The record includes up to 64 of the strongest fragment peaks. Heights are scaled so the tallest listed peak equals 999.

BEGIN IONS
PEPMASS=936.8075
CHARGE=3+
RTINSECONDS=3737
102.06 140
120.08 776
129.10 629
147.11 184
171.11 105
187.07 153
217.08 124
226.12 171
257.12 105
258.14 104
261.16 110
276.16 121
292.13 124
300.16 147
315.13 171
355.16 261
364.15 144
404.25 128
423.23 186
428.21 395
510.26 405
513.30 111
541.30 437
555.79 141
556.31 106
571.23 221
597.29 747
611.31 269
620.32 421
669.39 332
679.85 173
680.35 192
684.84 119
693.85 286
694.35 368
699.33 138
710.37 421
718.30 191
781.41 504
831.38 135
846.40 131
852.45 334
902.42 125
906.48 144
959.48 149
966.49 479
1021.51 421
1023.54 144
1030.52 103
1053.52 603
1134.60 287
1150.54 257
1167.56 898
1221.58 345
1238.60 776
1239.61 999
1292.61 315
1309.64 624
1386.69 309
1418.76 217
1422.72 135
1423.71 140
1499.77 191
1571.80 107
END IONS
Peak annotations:
y1 +K: 147.11
y2 +E: 276.16
y3 +F: 423.23
y4 +S: 510.26
y5 +S: 597.29
y6 +L: 710.37
y7 +A: 781.41
y8 +A: 852.45
y9 +N: 966.49
y10 +S: 1053.52
y11 +N: 1167.56
y12 +A: 1238.60
y13 +A: 1309.64
y14 +L: 1422.72
b2 +LG: 171.11
b3 +E: 300.16
b4 +Q: 428.21
b5 +L: 541.30
b6 +K: 669.39
b9 +PQE: 1023.54
b10 2+ +S: 555.79
b11 +E: 1239.61
b11 2+: 620.32
b12 +F: 1386.69
b12 2+: 693.85
b13 +L: 1499.77
y1-H2O: 129.10
y2-H2O: 258.14
y11-NH3: 1150.54
y12-NH3: 1221.58
y13-NH3: 1292.61
b11-H2O 2+: 611.31
b12-H2O 2+: 684.84
a5: 513.30
int(GE): 187.07
int(ES): 217.08
int(PQ): 226.12
int(AAN): 257.12
int(FL): 261.16
int(GEQ): 315.13
int(PQE): 355.16
int(SEF): 364.15
int(PQESE): 571.23
int(PQESEF): 718.30
immonium E: 102.06
immonium F: 120.08
b12 2+ isotope: 694.35
y14 isotope: 1423.71
Best hit: LGEQLKPQESEFLAANSNAALSSFEK
P(correct): 99%
Other possibilities: none found
Modifications: none
Formula: C123H194N32O43
Precursor error: +1.0 ppm
Cleavages seen: 22 of 25
Source protein: Protein LZIC-like (LOC116291430, A0A6P8HHN3)

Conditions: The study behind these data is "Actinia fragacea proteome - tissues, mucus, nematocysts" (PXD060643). The specimen is from Actinia fragacea. Sample conditions: extract: SDT buffer protein extract, trypsin digest. Cleavage enzyme: trypsin. MS2 spectra: HCD, acquired on Q Exactive HF.